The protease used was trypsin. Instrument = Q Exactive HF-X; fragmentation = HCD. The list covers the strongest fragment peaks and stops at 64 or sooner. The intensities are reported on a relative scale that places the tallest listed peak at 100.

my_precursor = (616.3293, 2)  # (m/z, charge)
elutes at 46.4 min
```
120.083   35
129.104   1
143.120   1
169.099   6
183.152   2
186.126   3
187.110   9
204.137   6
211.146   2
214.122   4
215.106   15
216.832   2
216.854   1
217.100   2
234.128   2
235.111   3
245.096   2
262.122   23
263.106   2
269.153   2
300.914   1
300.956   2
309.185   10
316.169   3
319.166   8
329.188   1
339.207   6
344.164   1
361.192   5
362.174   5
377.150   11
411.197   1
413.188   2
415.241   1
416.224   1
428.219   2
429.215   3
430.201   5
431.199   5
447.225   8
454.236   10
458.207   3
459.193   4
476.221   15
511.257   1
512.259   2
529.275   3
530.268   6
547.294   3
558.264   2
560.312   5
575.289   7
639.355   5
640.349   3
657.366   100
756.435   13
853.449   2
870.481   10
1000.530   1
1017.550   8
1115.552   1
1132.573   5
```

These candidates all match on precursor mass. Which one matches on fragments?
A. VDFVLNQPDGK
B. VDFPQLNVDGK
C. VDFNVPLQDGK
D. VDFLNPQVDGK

Answer: C (VDFNVPLQDGK).

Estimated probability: 99%
Fragment assignments:
- 657.366: y6
- 120.083: imm(F)
- 262.122: int(FN)
- 476.221: b4
- 215.106: b2
- 756.435: y7
- 377.150: int(DFN)
- 454.236: int(PLQD)
- 870.481: y8
- 187.110: a2
- 1017.550: y9
- 319.166: y3
- 447.225: y4
- 575.289: b5
- 339.207: int(PLQ)
- 204.137: y2
- 639.355: y6-H2O
- 361.192: int(FNV)
- 1132.573: y10
- 560.312: y5
- 362.174: b3
- 430.201: y4-NH3
- 459.193: b4-NH3
- 214.122: int(NV)
- 235.111: int(DF-CO)
- 547.294: a5
- 429.215: y4-H2O
- 186.126: y2-H2O
- 458.207: b4-H2O
- 211.146: int(PL)
- 558.264: b5-NH3
- 263.106: int(DF)
- 234.128: int(FN-CO)
- 853.449: y8-NH3
- 183.152: int(PL-CO)
- 1115.552: y10-NH3
- 344.164: b3-H2O
- 511.257: int(PLQDG)
- 329.188: y6(2+)
- 129.104: y1-H2O
- 1000.530: y9-NH3